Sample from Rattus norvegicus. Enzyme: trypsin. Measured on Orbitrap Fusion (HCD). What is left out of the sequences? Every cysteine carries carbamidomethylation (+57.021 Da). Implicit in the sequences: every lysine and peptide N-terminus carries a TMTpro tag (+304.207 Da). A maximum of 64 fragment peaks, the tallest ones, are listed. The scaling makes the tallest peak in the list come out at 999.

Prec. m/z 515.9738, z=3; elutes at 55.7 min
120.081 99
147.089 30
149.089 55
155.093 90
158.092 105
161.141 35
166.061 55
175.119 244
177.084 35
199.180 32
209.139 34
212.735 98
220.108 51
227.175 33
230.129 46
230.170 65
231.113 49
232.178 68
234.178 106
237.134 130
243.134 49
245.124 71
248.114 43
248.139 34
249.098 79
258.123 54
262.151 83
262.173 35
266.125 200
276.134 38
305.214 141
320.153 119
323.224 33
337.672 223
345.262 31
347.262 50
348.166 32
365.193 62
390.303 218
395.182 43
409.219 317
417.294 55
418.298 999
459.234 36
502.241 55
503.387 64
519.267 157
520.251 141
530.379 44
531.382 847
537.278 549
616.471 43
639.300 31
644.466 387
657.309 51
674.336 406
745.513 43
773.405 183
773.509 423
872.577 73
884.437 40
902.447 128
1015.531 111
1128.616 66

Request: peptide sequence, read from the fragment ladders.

For precursor m/z 515.9738 and charge 3+: neutral mass 1544.900 Da.

y ladder as read from the C-terminus, with water plus a proton (19.018) as the base:
y1 175.119: +156.101 = R
y2 262.151: +87.032 = S
y3 409.219: +147.068 = F
y4 537.278: +128.059 = Q
y5 674.336: +137.058 = H
y6 773.405: +99.069 = V
y7 902.447: +129.042 = E
y8 1015.531: +113.084 = L/I
y9 1128.616: +113.085 = L/I
From the last y ion to the whole peptide (MH+): 417.29 = L/I with the terminal +304.21

b series, read from the N-terminus, starting from a proton (1.007):
b1 418.298: +417.291 = L/I with the terminal +304.21
b2 531.382: +113.084 = L/I
b3 644.466: +113.084 = L/I
b4 773.509: +129.043 = E
b5 872.577: +99.068 = V

The sequence assigned to this spectrum is LILEVHQFSR, and its computed mass is 1544.900 Da. The ladders do not distinguish L from I.

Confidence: confident
Annotated peaks: y1 at 175.119, y2 at 262.151, y3 at 409.219, y4 at 537.278, y5 at 674.336, y5^2 at 337.672, y6 at 773.405, y7 at 902.447, y8 at 1015.531, y9 at 1128.616, b1 at 418.298, b2 at 531.382, b3 at 644.466, b4 at 773.509, b5 at 872.577, y1-17 at 158.092, y2-17 at 245.124, y4-18 at 519.267, y4-17 at 520.251, y5-17 at 657.309, y7-18 at 884.437, a1 at 390.303, a2 at 503.387, a3 at 616.471, a4 at 745.513, internal-IL-28 at 199.180, internal-VH-28 at 209.139, internal-IL at 227.175, internal-VH at 237.134, internal-LE at 243.134, internal-QF-28 at 248.139, internal-HQ at 266.125, internal-QF at 276.134, internal-VHQ at 365.193, F immonium at 120.081, cleaved tag at 305.214